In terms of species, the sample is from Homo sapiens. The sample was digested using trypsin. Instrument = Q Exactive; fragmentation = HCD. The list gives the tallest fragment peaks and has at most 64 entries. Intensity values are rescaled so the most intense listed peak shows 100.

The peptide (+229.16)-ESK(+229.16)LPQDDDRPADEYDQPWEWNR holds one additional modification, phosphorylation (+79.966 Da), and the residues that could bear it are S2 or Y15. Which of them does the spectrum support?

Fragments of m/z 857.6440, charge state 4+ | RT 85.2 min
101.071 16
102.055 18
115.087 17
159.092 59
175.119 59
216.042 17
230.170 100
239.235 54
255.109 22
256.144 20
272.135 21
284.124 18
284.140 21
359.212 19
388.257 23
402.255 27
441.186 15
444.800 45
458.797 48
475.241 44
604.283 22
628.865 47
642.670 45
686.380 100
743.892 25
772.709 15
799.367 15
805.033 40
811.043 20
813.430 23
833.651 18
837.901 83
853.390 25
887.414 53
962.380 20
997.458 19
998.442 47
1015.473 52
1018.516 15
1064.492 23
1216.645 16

The site that agrees with b4++ at 458.797, b7++ at 628.865 and b8++ at 686.380 is Y15 and not S2. Y15 is the site: (+229.16)-ESK(+229.16)LPQDDDRPADEY(+79.97)DQPWEWNR.

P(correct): 99%
What each peak is:
y1 +R 175.119
y3 +WN 475.241
y4 +E 604.283
y6 +PW 887.414
y7 +Q 1015.473
b1 +(+229.16)-E 359.212
b3++ +SK(+229.16) 402.255
b4++ +L 458.797
b7++ +PQD 628.865
b8++ +D 686.380
b9++ +D 743.892
b13+++ 642.670
b16+++ +EY(+79.97)D 805.033
y2-NH3 272.135
y7-H2O 997.458
y7-NH3 998.442
b10-NH3++ 813.430
p-NH3++++ 853.390
int PW-CO 256.144
int PAD 284.124
int PW 284.140
immonium Q 101.071
immonium E 102.055
immonium W 159.092
immonium Y(ph) 216.042
intact tag 230.170